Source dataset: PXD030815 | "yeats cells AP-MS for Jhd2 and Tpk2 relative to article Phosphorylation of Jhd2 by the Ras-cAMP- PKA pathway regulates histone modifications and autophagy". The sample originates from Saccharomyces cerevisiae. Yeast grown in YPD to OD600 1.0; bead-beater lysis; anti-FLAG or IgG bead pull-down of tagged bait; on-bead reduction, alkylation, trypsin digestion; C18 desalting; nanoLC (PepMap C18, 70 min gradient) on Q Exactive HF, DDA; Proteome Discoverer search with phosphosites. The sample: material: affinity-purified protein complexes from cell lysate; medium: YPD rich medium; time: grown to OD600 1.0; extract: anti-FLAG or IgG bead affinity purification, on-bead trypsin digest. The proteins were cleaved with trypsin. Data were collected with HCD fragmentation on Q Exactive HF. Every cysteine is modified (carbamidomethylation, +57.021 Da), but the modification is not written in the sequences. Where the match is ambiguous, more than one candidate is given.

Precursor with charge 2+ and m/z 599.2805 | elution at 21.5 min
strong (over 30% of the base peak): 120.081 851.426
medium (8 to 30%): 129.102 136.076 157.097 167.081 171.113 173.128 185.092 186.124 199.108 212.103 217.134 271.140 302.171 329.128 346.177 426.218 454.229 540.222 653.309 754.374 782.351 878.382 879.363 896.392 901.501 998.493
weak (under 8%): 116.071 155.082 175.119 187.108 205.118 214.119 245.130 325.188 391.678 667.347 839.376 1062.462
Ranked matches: {"CPAPNLEGGPSV": "99%"}
Chemical formula: C50H80N14O18S
Mass error: -2.6 ppm
Explained intensity: 60%
Bond coverage: 7 of 11
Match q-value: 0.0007
Ion assignments:
mz,ion
155.082,int GP
157.097,int PS-CO
167.081,int PS-H2O
185.092,int PS
187.108,y(2)-H2O
205.118,y(2)
212.103,int PN
302.171,y(3)
325.188,int PNL
329.128,b(3)
454.229,int PNLE
540.222,b(5)
653.309,b(6)
754.374,y(8)-H2O
782.351,b(7)
839.376,b(8)
851.426,y(9)-H2O
878.382,b(9)-H2O
879.363,b(9)-NH3
896.392,b(9)
1062.462,b(11)-H2O